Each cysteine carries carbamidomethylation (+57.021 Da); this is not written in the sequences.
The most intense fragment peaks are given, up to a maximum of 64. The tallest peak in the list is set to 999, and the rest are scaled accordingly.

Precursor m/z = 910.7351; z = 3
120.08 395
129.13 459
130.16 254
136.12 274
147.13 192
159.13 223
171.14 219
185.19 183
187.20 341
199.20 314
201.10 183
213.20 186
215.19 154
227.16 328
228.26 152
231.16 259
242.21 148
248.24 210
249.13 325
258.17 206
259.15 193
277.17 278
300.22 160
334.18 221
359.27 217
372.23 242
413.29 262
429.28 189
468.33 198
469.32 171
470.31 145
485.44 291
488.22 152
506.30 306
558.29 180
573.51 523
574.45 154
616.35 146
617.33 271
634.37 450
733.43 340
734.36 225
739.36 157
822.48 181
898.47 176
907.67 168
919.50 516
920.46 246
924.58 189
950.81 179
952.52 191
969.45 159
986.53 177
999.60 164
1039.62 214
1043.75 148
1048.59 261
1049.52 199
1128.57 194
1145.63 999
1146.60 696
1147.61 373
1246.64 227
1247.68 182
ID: EFLGEYTEEEGAETPEWVQEETK
Match confidence: 99%
Runners-up: -
Molecular formula: C120H172N26O47
Error: -1.2 ppm
Share of listed intensity explained: 59%
Cleavages seen: 12 of 22
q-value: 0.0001
Protein match: Reticulocalbin-3 (A0A913Y6S9)
Taxon: Exaiptasia diaphana
Precursor neutral mass: 2729.183 Da
Labelled peaks: F immonium at 120.08, y1-H2O+ at 129.13, Y immonium at 136.12, y1+ at 147.13, W immonium at 159.13, y2-NH3+ at 231.16, y2+ at 248.24, a2+ at 249.13, b2+ at 277.17, y3-H2O+ at 359.27, b3-H2O+ at 372.23, b4-H2O+ at 429.28, y4+ at 506.30, b5-H2O+ at 558.29, y9++ at 573.51, y5-H2O+ at 616.35, y5-NH3+ at 617.33, y5+ at 634.37, y6+ at 733.43, b6+ at 739.36, b7-H2O+ at 822.48, y7+ at 919.50, y7+ isotope at 920.46, b8+ at 969.45, b17++ at 999.60, y8+ at 1048.59, y8+ isotope at 1049.52, y9-NH3+ at 1128.57, y9+ at 1145.63, y9+ isotope at 1146.60, y10+ at 1246.64, y10+ isotope at 1247.68

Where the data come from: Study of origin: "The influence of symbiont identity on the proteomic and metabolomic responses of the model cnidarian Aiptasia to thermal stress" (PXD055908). The biological source of the sample is Exaiptasia diaphana. Sample conditions: material: host tissue fraction (symbionts removed). Proteolysis: trypsin. Instrument and fragmentation method: Orbitrap Fusion Lumos, HCD. MS2 resolution: low (0.5 m/z tolerance).